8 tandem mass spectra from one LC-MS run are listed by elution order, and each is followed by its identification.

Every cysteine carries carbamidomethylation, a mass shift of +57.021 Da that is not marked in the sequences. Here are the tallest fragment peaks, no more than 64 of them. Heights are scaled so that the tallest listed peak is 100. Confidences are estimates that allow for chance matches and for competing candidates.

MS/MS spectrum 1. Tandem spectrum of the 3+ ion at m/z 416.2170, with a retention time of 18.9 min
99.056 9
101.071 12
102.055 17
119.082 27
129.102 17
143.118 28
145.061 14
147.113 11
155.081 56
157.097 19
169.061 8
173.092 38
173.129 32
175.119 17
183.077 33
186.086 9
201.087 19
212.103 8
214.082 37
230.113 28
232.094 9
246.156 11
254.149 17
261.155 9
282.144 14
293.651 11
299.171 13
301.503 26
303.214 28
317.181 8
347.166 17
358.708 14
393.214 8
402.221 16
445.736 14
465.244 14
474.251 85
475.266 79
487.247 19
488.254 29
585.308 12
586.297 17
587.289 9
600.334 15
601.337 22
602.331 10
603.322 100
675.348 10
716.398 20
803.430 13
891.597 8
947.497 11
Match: EAVGSSLQGDRK
Posterior probability: 99%
Calculated mass: 1245.6313 Da | Bonds covered: 9 of 11
Ions assigned:
m/z 147.113: y1
m/z 303.214: y2
m/z 475.266: y4
m/z 603.322: y5
m/z 716.398: y6
m/z 358.708: y6²⁺
m/z 803.430: y7
m/z 402.221: y7²⁺
m/z 445.736: y8²⁺
m/z 947.497: y9
m/z 474.251: y9²⁺
m/z 201.087: b2
m/z 129.102: y1-H2O
m/z 585.308: y5-H2O
m/z 586.297: y5-NH3
m/z 293.651: y5-NH3²⁺
m/z 393.214: y7-H2O²⁺
m/z 465.244: y9-H2O²⁺
m/z 183.077: b2-H2O
m/z 282.144: b3-H2O
m/z 102.055: a1
m/z 173.092: a2
m/z 145.061: int(GS)
m/z 157.097: int(VG)
m/z 186.086: int(QG)
m/z 214.082: int(GSS-H2O)
m/z 232.094: int(GSS)
m/z 299.171: int(LQG)
m/z 101.071: Imm-Q

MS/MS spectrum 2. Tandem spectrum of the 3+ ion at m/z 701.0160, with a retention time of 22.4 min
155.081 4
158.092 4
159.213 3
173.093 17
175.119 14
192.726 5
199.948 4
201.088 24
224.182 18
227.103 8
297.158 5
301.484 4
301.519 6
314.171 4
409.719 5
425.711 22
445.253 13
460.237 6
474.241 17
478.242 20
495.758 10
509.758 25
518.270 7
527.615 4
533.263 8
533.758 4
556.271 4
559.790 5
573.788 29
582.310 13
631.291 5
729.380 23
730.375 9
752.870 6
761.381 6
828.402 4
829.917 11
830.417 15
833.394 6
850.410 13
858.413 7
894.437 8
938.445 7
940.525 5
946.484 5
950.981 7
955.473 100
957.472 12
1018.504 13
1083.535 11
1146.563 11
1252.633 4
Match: AELEHRNPAQPEFHQAAR
Posterior probability: 99%
Calculated mass: 2100.0249 Da | Bonds covered: 13 of 17
Ions assigned:
m/z 175.119: y1
m/z 445.253: y4
m/z 582.310: y5
m/z 729.380: y6
m/z 858.413: y7
m/z 955.473: y8
m/z 478.242: y8²⁺
m/z 1083.535: y9
m/z 761.381: y13²⁺
m/z 829.917: y14²⁺
m/z 894.437: y15²⁺
m/z 950.981: y16²⁺
m/z 201.088: b2
m/z 314.171: b3
m/z 850.410: b7
m/z 425.711: b7²⁺
m/z 474.241: b8²⁺
m/z 1018.504: b9
m/z 509.758: b9²⁺
m/z 1146.563: b10
m/z 573.788: b10²⁺
m/z 158.092: y1-NH3
m/z 938.445: y8-NH3
m/z 533.263: y9-H2O²⁺
m/z 533.758: y9-NH3²⁺
m/z 752.870: y13-NH3²⁺
m/z 833.394: b7-NH3
m/z 173.093: a2
m/z 227.103: int(PE)
m/z 297.158: int(PAQ)
m/z 830.417: y14²⁺ 13C

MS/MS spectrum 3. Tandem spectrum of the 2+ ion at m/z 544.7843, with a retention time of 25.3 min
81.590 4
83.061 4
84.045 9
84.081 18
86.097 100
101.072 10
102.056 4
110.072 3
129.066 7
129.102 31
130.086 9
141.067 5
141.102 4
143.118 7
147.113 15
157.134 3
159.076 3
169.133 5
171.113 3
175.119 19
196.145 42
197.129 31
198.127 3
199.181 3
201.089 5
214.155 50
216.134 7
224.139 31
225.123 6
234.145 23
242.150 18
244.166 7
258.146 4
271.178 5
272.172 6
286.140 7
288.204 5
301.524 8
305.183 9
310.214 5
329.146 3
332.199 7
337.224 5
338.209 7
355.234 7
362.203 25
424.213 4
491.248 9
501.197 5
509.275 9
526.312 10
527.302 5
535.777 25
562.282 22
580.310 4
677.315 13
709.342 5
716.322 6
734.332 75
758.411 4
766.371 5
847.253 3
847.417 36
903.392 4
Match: QLIGDAEGASK
Posterior probability: 99%
Calculated mass: 1087.5510 Da | Bonds covered: 9 of 10
Ions assigned:
m/z 147.113: y1
m/z 234.145: y2
m/z 305.183: y3
m/z 362.203: y4
m/z 491.248: y5
m/z 562.282: y6
m/z 677.315: y7
m/z 734.332: y8
m/z 847.417: y9
m/z 424.213: y9²⁺
m/z 242.150: b2
m/z 355.234: b3
m/z 129.102: y1-H2O
m/z 130.086: y1-NH3
m/z 216.134: y2-H2O
m/z 716.322: y8-H2O
m/z 224.139: b2-H2O
m/z 225.123: b2-NH3
m/z 337.224: b3-H2O
m/z 338.209: b3-NH3
m/z 509.275: b5-H2O
m/z 580.310: b6-H2O
m/z 766.371: b8-H2O
m/z 101.072: a1
m/z 214.155: a2
m/z 535.777: precursor-H2O²⁺
m/z 129.066: int(GA)
m/z 141.067: int(AS-H2O)
m/z 143.118: int(IG-CO)
m/z 159.076: int(AS)
m/z 171.113: int(IG)
m/z 201.089: int(AE)
m/z 286.140: int(IGD)
m/z 329.146: int(AEGA)
m/z 84.045: Imm-E-H2O
m/z 84.081: Imm-K-NH3
m/z 86.097: Imm-L/I
m/z 102.056: Imm-E

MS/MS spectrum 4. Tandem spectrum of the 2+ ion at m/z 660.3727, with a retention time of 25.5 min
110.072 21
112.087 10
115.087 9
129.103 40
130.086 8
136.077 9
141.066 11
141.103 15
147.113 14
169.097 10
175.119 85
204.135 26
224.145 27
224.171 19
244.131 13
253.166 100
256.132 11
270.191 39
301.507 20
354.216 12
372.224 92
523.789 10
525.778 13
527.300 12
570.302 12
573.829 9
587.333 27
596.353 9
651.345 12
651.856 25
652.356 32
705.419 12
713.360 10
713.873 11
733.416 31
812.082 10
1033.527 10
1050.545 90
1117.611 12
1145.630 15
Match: IRPSAAHPPFAR
Posterior probability: 90%
Calculated mass: 1318.7258 Da | Bonds covered: 4 of 11
Ions assigned:
m/z 175.119: y1
m/z 587.333: y5
m/z 1050.545: y10
m/z 525.778: y10²⁺
m/z 270.191: b2
m/z 596.353: b6
m/z 733.416: b7
m/z 1145.630: b11
m/z 570.302: y5-NH3
m/z 1033.527: y10-NH3
m/z 253.166: b2-NH3
m/z 705.419: a7
m/z 651.856: precursor-NH3²⁺
m/z 256.132: int(PSA)
m/z 110.072: Imm-H
m/z 112.087: Imm-R-NH3
m/z 652.356: precursor-NH3²⁺ 13C

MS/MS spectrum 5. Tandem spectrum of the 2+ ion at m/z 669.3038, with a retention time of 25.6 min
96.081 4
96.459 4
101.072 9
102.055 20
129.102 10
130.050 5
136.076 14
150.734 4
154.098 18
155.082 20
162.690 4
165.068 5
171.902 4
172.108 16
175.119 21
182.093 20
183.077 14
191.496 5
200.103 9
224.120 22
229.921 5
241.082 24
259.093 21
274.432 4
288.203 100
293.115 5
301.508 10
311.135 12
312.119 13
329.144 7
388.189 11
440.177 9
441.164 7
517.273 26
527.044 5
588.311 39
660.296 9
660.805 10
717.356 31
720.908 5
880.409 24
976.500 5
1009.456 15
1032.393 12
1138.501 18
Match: QAEEYEAGGDLR
Posterior probability: 99%
Calculated mass: 1336.5895 Da | Bonds covered: 8 of 11
Ions assigned:
m/z 175.119: y1
m/z 288.203: y2
m/z 517.273: y5
m/z 588.311: y6
m/z 717.356: y7
m/z 880.409: y8
m/z 1009.456: y9
m/z 1138.501: y10
m/z 200.103: b2
m/z 329.144: b3
m/z 182.093: b2-H2O
m/z 183.077: b2-NH3
m/z 311.135: b3-H2O
m/z 312.119: b3-NH3
m/z 440.177: b4-H2O
m/z 441.164: b4-NH3
m/z 1032.393: b10-H2O
m/z 101.072: a1
m/z 172.108: a2
m/z 660.296: precursor-H2O²⁺
m/z 241.082: int(EE-H2O)
m/z 259.093: int(EE)
m/z 293.115: int(EY)
m/z 102.055: Imm-E
m/z 136.076: Imm-Y

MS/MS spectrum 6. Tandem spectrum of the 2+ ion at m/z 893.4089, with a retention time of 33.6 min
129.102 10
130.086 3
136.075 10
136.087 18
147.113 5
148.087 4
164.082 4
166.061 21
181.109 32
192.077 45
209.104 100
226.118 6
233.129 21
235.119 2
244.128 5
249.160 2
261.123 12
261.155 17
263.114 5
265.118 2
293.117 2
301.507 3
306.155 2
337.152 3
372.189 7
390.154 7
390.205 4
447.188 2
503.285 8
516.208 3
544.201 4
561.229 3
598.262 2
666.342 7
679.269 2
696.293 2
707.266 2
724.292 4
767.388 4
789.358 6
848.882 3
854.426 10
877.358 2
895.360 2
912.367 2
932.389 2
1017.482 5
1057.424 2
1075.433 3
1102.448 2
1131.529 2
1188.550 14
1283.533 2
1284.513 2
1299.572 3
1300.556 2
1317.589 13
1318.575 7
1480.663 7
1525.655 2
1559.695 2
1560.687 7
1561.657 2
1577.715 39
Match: AHPYEGNYSTYLENK
Posterior probability: 99%
Calculated mass: 1784.8006 Da | Bonds covered: 12 of 14
Ions assigned:
m/z 147.113: y1
m/z 261.155: y2
m/z 503.285: y4
m/z 666.342: y5
m/z 767.388: y6
m/z 854.426: y7
m/z 1017.482: y8
m/z 1131.529: y9
m/z 1188.550: y10
m/z 1317.589: y11
m/z 1480.663: y12
m/z 1577.715: y13
m/z 789.358: y13²⁺
m/z 209.104: b2
m/z 306.155: b3
m/z 598.262: b5
m/z 932.389: b8
m/z 1283.533: b11
m/z 1525.655: b13
m/z 129.102: y1-H2O
m/z 130.086: y1-NH3
m/z 244.128: y2-NH3
m/z 372.189: y3-H2O
m/z 1299.572: y11-H2O
m/z 1300.556: y11-NH3
m/z 1559.695: y13-H2O
m/z 1560.687: y13-NH3
m/z 848.882: y14-H2O²⁺
m/z 1102.448: b10-H2O
m/z 181.109: a2
m/z 233.129: int(PY-CO)
m/z 235.119: int(HP)
m/z 261.123: int(PY)
m/z 265.118: int(TY)
m/z 447.188: int(PYEG)
m/z 561.229: int(PYEGN)
m/z 724.292: int(PYEGNY)
m/z 136.075: Imm-Y

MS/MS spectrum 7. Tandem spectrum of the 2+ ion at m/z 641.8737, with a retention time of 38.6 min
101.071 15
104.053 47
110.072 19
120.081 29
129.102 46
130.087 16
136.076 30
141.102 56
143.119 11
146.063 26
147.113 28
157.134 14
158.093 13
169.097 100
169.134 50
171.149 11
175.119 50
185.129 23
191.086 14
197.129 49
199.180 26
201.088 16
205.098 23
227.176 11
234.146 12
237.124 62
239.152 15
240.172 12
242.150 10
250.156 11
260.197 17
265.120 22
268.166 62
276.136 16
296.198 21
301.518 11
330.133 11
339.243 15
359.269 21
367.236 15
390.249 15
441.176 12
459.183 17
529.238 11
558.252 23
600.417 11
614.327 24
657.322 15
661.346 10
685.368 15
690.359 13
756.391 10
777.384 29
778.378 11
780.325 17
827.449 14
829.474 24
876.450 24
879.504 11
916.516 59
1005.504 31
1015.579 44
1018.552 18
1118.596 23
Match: APVVSGGDAAVVLK
Posterior probability: 99%
Calculated mass: 1281.7293 Da | Bonds covered: 8 of 13
Ions assigned:
m/z 147.113: y1
m/z 260.197: y2
m/z 359.269: y3
m/z 600.417: y6
m/z 829.474: y9
m/z 916.516: y10
m/z 1015.579: y11
m/z 169.097: b2
m/z 268.166: b3
m/z 367.236: b4
m/z 129.102: y1-H2O
m/z 130.087: y1-NH3
m/z 250.156: b3-H2O
m/z 141.102: a2
m/z 240.172: a3
m/z 242.150: int(AAV)
m/z 296.198: int(PVV)
Probable co-eluting peptide: MSGSAEEILEVSGQDSKR, charge 3, m/z 641.64; its peaks: y1 175.119, y3 390.249, y6 690.359, y7 777.384, y8 876.450, y9 1005.504

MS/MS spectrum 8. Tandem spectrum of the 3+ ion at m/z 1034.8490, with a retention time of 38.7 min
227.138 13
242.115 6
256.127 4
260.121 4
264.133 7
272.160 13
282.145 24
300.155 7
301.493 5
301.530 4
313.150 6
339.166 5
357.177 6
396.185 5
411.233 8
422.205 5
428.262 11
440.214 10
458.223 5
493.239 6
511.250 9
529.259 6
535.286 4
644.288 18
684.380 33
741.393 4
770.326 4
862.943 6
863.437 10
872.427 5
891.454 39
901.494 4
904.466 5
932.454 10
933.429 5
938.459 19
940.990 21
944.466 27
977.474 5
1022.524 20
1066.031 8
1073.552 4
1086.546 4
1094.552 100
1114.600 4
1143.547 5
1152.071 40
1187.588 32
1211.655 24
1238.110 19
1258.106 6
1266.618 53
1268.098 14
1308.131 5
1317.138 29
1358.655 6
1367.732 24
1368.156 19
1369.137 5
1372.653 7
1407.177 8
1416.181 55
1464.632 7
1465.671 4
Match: TAVPTTGTADGSYVGGGQDRPPLYGQQPGVR
Posterior probability: 99%
Calculated mass: 3101.5166 Da | Bonds covered: 18 of 30
Ions assigned:
m/z 428.262: y4
m/z 684.380: y6
m/z 741.393: y7
m/z 904.466: y8
m/z 1114.600: y10
m/z 1211.655: y11
m/z 862.943: y16²⁺
m/z 891.454: y17²⁺
m/z 940.990: y18²⁺
m/z 1022.524: y19²⁺
m/z 1066.031: y20²⁺
m/z 1094.552: y21²⁺
m/z 1152.071: y22²⁺
m/z 1187.588: y23²⁺
m/z 1238.110: y24²⁺
m/z 1266.618: y25²⁺
m/z 1317.138: y26²⁺
m/z 1416.181: y28²⁺
m/z 944.466: y28³⁺
m/z 272.160: b3
m/z 411.233: y4-NH3
m/z 1143.547: y22-NH3²⁺
m/z 1258.106: y25-NH3²⁺
m/z 1308.131: y26-H2O²⁺
m/z 1358.655: y27-H2O²⁺
m/z 1407.177: y28-H2O²⁺
m/z 282.145: int(PTT-H2O)
m/z 300.155: int(PTT)
m/z 357.177: int(PTTG)
m/z 458.223: int(PTTGT)
m/z 529.259: int(PTTGTA)
m/z 863.437: y16²⁺ 13C

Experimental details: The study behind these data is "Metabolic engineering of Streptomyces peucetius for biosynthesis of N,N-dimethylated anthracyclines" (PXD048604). Species: Streptomyces peucetius subsp. caesius. Proteins were proteolysed with trypsin. MS2 spectra: HCD, acquired on Q Exactive HF.